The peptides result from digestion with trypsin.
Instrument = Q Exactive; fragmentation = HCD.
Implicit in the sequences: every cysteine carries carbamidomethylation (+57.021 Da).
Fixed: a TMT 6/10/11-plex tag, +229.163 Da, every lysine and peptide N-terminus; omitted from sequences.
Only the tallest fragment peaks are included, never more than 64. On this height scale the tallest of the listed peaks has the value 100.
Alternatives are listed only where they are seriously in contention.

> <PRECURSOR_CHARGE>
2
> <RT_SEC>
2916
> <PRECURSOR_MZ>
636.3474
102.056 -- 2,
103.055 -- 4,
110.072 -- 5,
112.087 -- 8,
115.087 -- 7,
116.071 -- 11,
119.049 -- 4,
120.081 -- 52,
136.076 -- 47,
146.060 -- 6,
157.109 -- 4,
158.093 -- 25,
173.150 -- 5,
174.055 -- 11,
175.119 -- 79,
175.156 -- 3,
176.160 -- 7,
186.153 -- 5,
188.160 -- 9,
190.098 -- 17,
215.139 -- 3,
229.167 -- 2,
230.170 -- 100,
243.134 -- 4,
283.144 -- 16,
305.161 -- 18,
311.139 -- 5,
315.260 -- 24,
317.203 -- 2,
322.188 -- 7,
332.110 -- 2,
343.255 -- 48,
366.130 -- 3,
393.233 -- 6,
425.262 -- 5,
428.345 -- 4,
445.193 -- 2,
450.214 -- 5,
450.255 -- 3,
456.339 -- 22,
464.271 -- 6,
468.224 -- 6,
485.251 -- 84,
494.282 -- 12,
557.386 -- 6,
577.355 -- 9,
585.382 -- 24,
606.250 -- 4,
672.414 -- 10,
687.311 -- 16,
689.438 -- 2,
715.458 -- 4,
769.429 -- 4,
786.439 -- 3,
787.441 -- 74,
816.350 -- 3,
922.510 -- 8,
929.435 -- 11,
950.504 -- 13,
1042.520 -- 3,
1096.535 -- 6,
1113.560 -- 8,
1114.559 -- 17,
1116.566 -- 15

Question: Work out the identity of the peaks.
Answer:
102.06,E immonium
112.09,R-NH3 immonium
120.08,F immonium
136.08,Y immonium
157.11,y1-H2O
158.09,y1-NH3
175.12,y1
215.14,int. LE-CO
230.17,tag ion
243.13,int. LE
283.14,int. YF-CO
305.16,y2-NH3
311.14,int. YF
315.26,a1
322.19,y2
332.11,int. ESD
343.26,b1
366.13,int. SDY
428.35,a2
445.19,int. LESD
456.34,b2
468.22,y3-NH3
485.25,y3
557.39,a3
585.38,b3
672.41,b4
687.31,y5
769.43,b5-H2O
787.44,b5
816.35,y6
922.51,a6
929.44,y7
950.50,b6

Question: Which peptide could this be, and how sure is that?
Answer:
1) LLESDYFR: 0.99

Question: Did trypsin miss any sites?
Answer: Zero missed sites.

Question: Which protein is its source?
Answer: ERO1-like protein alpha (Ero1a, Q8R180), residues 68 to 75.